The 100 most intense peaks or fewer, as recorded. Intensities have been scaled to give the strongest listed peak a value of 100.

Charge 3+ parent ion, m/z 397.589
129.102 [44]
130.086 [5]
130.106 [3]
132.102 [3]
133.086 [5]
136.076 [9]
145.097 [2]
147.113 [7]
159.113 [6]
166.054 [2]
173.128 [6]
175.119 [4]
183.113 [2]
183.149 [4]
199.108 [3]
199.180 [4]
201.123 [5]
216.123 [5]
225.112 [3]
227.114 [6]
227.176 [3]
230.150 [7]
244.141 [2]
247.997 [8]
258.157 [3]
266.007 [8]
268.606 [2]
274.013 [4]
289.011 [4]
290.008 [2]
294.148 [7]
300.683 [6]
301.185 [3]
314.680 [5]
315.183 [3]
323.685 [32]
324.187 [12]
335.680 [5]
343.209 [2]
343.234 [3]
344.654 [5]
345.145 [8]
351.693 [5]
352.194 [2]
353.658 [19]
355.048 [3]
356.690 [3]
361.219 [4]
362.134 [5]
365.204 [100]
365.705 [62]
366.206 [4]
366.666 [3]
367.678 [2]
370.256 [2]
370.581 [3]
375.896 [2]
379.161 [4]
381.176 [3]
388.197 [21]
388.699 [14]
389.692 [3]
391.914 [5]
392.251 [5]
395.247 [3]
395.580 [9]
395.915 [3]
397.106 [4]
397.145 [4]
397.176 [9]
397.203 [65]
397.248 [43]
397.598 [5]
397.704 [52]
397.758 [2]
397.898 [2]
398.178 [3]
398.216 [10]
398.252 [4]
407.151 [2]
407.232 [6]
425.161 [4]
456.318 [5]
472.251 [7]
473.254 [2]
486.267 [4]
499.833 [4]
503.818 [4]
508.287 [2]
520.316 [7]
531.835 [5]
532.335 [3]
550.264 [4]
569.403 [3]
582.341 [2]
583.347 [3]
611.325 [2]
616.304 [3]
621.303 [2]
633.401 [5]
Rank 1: KSLTKLLIM[Oxidation]K, 90%
Modifications: oxidation on M9
Elemental formula: C54H103N13O14S
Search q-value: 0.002
Protein match: Nucleolar pre-ribosomal-associated protein 1 (URB1, O60287)
Residues: 654-663
Organism: Homo sapiens
Order taken from the database: S2-K5
Assigned peaks:
- y1-H2O, 129.10
- y1-NH3, 130.09
- y1-H2O 13C, 130.11
- y1, 147.11
- b2-NH3, 199.11
- y2-CH4SO, 230.15
- y2, 294.15
- y3-CH4SO, 343.23
- precursor-NH3^3, 391.91
- precursor-NH3^3 13C, 392.25
- y3, 407.23
- y4-CH4SO, 456.32
- y9-CH4SO^2, 499.83
- y4, 520.32
- y9^2, 531.84
- y9^2 13C, 532.34
- y5-CH4SO, 569.40
- y5, 633.40

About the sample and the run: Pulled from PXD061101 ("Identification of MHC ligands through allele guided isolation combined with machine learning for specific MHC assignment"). Organism: Homo sapiens. W6/32 immunoprecipitation of MHC class I from CHAPS lysates, TFA elution, split onto C18 Sep-Pak with 5/20/35/50% ACN or sequential elution, C18 desalting; nanoLC (EASY-nLC 1200, C18-AQ, 44 min) on Orbitrap Exploris 480 / Q Exactive, DDA. Experimental condition: strain: LP-1; material: cell line MHC class I immunopeptides; extract: 35% acetonitrile C18 elution. Digestion: none; peptides measured without protease treatment. The method of fragmentation was HCD.